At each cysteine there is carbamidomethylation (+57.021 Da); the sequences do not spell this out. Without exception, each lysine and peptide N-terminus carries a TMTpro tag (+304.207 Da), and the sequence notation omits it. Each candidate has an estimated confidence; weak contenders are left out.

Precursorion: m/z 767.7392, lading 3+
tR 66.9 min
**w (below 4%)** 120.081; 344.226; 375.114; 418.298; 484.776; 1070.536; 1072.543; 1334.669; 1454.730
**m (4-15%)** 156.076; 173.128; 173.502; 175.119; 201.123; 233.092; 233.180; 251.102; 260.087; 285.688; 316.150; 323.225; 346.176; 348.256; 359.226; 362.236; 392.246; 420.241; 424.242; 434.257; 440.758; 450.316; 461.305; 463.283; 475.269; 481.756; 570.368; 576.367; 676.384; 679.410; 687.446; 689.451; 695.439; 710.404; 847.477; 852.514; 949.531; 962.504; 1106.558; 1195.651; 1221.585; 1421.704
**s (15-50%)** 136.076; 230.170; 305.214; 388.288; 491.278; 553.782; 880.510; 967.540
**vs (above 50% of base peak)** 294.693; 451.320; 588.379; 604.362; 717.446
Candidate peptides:
  GEIIYSLDGSDCVHK (0.99)
Mods: only the fixed ones | Formula: C88[13C]14H163N21[15N]4O32S | Calculated monoisotopic mass: 2300.1968 Da | Precursor error: -0.4 ppm | Bonds covered: 13 of 14 | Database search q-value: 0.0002 | Protein: NACHT and WD repeat domain containing 2 (Nwd2, A0A0G2JZT1) | Taxon: Rattus norvegicus | Order not fixed by the main ion series: G9-S10
Assignments:
  451.320 y1
  717.446 b4
  604.362 b3
  588.379 y2
  294.693 y2^2
  491.278 b2
  136.076 immonium Y
  880.510 b5
  305.214 tag ion
  967.540 b6
  553.782 y7^2
  949.531 b6-H2O
  576.367 a3
  687.446 y3
  424.242 y4^2
  1195.651 b8
  1106.558 y7
  463.283 a2
  847.477 y4
  689.451 a4
  1221.585 y8
  362.236 b1
  316.150 int SLD
  481.756 y5^2
  173.128 int SL-CO
  251.102 int YS
  201.123 int SL
  570.368 y2-H2O
  260.087 int DGS
  233.092 int YS-H2O
  1421.704 y10
  852.514 a5
  962.504 y5
  375.114 int DGSD
  1334.669 y9
  1454.730 b11
  344.226 y3^2

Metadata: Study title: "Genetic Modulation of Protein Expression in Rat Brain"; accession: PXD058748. The sample derives from Rattus norvegicus. Experimental condition: material: whole brain. The protein sample was treated with trypsin for digestion. Mass spectrometer Orbitrap Fusion, fragmentation HCD.